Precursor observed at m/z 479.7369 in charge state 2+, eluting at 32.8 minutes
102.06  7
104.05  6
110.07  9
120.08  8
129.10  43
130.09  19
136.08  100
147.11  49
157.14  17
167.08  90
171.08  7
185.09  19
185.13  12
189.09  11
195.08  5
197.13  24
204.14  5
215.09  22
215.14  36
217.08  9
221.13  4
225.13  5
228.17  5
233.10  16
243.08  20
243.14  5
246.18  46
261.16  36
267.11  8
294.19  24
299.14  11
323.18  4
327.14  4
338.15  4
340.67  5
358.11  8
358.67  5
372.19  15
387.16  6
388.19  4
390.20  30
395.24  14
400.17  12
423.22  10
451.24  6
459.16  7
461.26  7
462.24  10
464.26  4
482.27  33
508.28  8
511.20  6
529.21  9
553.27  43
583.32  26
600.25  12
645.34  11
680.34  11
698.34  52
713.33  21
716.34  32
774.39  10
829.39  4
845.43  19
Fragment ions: 147.11 y1 +K, 204.14 y2 +G, 261.16 y3 +G, 390.20 y4 +E, 553.27 y5 +Y, 716.34 y6 +Y, 358.67 y6^2, 243.14 b2 +EL, 129.10 y1-H2O, 130.09 y1-NH3, 372.19 y4-H2O, 225.13 b2-H2O, 388.19 b3-H2O, 102.06 a1, 215.14 a2, 136.08 imm(Y)
Top candidate: ELYYEGGK, probability 99%
Formula: C44H63N9O15; Mass error: +15.5 ppm; Explained intensity: 38%; Neutral mass: 957.459 Da
Another precursor seems to contribute: IAEHFDVK [z=2] - 185.13 b2, 246.18 y2, 451.24 b4, 508.28 y4, 645.34 y5, 713.33 b6, 774.39 y6, 845.43 y7

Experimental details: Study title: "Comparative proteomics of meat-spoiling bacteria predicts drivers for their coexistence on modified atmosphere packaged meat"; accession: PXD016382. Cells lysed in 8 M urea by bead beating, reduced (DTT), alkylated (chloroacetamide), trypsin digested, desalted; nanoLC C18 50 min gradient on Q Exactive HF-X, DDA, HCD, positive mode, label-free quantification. Sample conditions: material: bacterial cells; medium: meat simulation medium; time: exponential growth phase. Protease for the digest: trypsin. Instrument = Q Exactive HF-X; fragmentation = HCD.